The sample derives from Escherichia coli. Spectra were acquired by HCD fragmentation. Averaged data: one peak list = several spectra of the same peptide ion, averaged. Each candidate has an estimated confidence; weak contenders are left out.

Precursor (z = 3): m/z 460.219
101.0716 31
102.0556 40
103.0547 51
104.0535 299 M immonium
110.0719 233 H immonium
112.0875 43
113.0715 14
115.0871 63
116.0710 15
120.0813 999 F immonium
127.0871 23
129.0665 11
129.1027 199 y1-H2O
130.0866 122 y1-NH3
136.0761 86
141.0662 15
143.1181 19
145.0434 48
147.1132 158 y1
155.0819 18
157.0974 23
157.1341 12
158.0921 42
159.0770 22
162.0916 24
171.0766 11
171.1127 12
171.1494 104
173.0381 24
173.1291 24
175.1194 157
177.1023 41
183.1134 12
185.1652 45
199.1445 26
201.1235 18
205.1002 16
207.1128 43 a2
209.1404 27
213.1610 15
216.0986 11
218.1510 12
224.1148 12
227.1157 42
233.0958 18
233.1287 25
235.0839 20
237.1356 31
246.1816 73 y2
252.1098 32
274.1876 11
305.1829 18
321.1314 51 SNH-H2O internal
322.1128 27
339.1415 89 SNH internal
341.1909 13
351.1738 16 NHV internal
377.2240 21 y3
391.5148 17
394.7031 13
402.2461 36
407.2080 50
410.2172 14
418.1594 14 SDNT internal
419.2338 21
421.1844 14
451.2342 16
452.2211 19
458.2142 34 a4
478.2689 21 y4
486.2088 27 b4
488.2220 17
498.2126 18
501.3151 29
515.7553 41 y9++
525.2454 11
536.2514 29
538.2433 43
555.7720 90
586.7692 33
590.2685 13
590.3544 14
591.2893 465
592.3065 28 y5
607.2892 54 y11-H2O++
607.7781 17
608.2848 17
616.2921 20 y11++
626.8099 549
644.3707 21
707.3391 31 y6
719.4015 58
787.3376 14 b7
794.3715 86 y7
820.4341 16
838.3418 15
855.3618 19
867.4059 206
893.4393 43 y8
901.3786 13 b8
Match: FSNHVSDNTMVK
Confidence: confident
PTMs: none
Explained intensity: 45%
Cleavages seen: 10 of 11